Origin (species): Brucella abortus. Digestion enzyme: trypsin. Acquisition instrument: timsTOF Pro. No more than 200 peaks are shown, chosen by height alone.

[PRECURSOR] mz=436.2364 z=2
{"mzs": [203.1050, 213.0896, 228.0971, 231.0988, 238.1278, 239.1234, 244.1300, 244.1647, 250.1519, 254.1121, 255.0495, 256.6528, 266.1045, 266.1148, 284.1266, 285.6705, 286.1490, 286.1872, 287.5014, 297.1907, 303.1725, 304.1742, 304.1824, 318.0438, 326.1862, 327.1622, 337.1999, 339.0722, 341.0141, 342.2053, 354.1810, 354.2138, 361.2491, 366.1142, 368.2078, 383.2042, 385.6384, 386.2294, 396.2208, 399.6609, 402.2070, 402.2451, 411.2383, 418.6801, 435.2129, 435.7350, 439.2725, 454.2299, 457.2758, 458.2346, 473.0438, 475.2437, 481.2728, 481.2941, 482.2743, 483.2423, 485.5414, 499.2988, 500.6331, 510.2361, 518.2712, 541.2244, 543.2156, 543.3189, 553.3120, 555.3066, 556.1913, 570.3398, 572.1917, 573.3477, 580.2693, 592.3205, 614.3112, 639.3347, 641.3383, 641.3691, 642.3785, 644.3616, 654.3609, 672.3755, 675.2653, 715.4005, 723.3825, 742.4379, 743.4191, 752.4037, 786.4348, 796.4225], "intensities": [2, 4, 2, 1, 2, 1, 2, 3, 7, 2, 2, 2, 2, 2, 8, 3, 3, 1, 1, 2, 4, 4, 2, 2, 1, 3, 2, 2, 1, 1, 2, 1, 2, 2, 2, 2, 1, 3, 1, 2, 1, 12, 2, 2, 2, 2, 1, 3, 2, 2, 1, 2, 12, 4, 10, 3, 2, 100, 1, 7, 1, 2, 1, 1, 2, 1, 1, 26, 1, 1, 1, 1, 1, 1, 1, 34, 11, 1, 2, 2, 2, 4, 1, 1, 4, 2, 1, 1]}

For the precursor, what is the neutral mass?
870.458 Da, found by subtracting 1.00728 from the m/z and multiplying the difference by 2.

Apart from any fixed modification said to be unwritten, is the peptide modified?
No modification to report.

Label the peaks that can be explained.
203.1050 (a2), 213.0896 (b2-H2O), 231.0988 (b2), 244.1300 (int(TAA)), 250.1519 (y5^2), 284.1266 (b3-H2O), 285.6705 (y6^2), 286.1490 (y3-NH3), 303.1725 (y3), 402.2451 (y4), 499.2988 (y5), 553.3120 (y6-NH3), 570.3398 (y6), 641.3691 (y7), 642.3785 (y7+i)

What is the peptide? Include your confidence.
ETAAPVGAR (very high)